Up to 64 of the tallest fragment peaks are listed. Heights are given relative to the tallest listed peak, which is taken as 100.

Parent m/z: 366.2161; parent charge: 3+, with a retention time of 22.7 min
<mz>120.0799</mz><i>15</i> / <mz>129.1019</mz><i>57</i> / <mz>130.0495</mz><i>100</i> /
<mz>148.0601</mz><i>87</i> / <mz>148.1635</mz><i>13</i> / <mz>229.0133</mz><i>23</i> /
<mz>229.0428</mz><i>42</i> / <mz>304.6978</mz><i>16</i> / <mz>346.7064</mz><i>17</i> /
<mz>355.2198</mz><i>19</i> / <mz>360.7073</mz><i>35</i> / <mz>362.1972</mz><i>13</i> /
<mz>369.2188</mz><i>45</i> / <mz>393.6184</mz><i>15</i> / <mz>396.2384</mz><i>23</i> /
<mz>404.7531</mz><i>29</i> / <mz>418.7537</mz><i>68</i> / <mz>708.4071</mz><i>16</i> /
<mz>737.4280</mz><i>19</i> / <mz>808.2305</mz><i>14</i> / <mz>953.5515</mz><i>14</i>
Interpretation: KKTLHEVLE
Conf.: 0.99
Elemental formula: C49H85N13O15
Precursor mass error: -2.1 ppm
Source protein: Maturin (MTURN, Q8N3F0)
Position in protein: 79-87
Taxon: Homo sapiens
Explained peaks: {"y1": 148.0601, "b2^2": 129.1019, "b5^2": 304.6978, "b6": 737.4280, "b6^2": 369.2188, "b7^2": 418.7537, "y1-H2O": 130.0495, "b6-NH3^2": 360.7073}

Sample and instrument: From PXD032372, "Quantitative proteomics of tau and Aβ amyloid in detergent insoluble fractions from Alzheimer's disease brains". The sample was prepared from Homo sapiens. Sample conditions: material: frontal cortex; clinical group: Alzheimer's disease. Digestion: Lys-N. Which instrument and fragmentation? Orbitrap Eclipse and HCD.